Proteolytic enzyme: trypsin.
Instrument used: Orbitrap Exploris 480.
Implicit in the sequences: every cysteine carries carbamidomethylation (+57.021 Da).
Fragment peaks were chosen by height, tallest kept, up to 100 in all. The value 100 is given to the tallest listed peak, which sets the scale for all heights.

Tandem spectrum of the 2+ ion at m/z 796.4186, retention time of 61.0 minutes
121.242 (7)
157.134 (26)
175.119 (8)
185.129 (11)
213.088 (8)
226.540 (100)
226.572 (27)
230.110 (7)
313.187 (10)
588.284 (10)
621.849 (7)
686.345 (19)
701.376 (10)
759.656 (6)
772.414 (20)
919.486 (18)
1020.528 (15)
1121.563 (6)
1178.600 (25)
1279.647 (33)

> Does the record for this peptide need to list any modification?
No reportable modification.

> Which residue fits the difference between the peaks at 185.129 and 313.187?
A difference of 128.058 is observed; it matches glutamine (Q), residue mass 128.059.

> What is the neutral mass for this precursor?
1590.823 Da; that is (m/z − 1.00728) times 2.

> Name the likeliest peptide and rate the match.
{"ALQTGTTFALCGPVR": 0.99}

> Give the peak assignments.
157.134 [a2], 175.119 [y1], 185.129 [b2], 313.187 [b3], 701.376 [y6], 772.414 [y7], 919.486 [y8], 1020.528 [y9], 1178.600 [y11], 1279.647 [y12]

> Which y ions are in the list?
y1, y6, y7, y8, y9, y11 and y12.

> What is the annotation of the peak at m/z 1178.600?
m/z 1178.600 = y11; the last 11 residues (GTTFALCGPVR), charge 1+.

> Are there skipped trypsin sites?
Zero.